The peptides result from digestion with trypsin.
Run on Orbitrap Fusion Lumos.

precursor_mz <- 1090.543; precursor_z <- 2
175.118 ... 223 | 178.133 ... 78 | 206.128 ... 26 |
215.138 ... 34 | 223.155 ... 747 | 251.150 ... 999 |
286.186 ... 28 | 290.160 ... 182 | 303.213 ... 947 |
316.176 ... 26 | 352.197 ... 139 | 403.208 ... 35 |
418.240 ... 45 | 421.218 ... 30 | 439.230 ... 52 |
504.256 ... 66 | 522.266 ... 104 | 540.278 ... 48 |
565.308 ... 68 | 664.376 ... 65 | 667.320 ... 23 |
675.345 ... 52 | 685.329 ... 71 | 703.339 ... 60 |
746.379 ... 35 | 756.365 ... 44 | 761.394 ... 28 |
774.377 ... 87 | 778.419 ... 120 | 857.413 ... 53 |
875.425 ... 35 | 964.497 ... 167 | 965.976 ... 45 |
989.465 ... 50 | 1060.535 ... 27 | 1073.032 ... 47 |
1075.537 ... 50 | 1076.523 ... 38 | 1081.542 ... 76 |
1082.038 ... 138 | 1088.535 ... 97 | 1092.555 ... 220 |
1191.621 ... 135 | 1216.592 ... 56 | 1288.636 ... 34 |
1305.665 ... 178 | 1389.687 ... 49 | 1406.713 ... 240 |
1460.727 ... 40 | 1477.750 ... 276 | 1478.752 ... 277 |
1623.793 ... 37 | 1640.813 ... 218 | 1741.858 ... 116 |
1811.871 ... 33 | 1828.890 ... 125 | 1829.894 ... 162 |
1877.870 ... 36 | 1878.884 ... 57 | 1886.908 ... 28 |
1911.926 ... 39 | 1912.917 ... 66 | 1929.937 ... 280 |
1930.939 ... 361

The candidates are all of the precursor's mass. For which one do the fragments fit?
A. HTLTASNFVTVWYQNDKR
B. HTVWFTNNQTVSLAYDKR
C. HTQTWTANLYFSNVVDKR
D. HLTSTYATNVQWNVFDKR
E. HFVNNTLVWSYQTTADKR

D, that is, HLTSTYATNVQWNVFDKR.

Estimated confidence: confident, 99%
Fragment annotation:
251.150	b2
303.213	y2
223.155	a2
1930.939	y16 iso1
1929.937	y16
1478.752	y12 iso1
1477.750	y12
1406.713	y11
175.118	y1
1092.555	y8
1640.813	y13
1305.665	y10
964.497	y7
1829.894	y15 iso1
352.197	b3
1082.038	p-NH3^2
1191.621	y9
1828.890	y15
778.419	y6
1741.858	y14
522.266	b5-H2O
1088.535	b10
774.377	b7
1081.542	p-H2O^2
685.329	b6-H2O
565.308	y4
1912.917	y16-NH3
664.376	y5
703.339	b6
1878.884	b16 iso1
1216.592	b11
857.413	b8-H2O
439.230	b4
675.345	a6
1075.537	y8-NH3
989.465	b9
1389.687	y11-NH3
540.278	b5
418.240	y3
756.365	b7-H2O
1460.727	y12-NH3
1911.926	y16-H2O
1623.793	y13-NH3
1877.870	b16
875.425	b8
746.379	a7
1288.636	y10-NH3
215.138	int(LT)
1811.871	y15-NH3
421.218	b4-H2O
761.394	y6-NH3
286.186	y2-NH3
1060.535	a10